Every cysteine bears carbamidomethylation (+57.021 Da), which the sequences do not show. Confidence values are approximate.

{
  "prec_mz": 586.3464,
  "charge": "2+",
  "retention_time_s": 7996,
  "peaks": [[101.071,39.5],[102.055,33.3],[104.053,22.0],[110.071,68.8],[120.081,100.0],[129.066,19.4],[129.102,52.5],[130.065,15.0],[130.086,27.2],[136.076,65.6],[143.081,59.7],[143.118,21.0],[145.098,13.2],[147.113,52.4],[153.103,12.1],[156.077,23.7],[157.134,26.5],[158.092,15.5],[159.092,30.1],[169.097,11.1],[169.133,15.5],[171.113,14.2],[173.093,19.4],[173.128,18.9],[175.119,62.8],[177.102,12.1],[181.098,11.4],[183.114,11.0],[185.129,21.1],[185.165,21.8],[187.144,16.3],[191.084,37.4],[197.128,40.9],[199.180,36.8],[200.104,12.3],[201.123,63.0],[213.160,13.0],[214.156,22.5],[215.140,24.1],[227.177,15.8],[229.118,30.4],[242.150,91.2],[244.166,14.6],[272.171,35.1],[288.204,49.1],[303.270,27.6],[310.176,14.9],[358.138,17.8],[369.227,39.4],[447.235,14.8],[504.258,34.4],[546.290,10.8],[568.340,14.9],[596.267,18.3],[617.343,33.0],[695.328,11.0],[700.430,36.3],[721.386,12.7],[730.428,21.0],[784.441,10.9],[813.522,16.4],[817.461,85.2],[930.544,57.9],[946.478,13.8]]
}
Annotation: y1 = 147.113; y2 = 310.176; y3 = 447.235; y4 = 504.258; y5 = 617.343; y6 = 730.428; y7 = 817.461; y8 = 930.544; b2 = 129.066; b3 = 242.150; y1-18 = 129.102; y1-17 = 130.086; a2 = 101.071; a3 = 214.156; H immonium = 110.071; Y immonium = 136.076
Possible sequences:
- GAILSLLGHYK 0.99
Calculated mass: 1170.6761 Da | Mass error: +1.8 ppm | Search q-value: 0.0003 | Protein match: Glutamate receptor 3 (GRIA3, P42263) | Organism: Homo sapiens | Neutral mass: 1170.678 Da

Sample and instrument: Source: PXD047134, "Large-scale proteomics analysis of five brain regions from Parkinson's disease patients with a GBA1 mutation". Species sampled: Homo sapiens. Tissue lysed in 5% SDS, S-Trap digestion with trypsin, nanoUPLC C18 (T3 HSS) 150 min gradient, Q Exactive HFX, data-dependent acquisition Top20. Experimental condition: material: brain tissue; clinical group: control. The sample was digested using trypsin. Note that fragmentation was by HCD.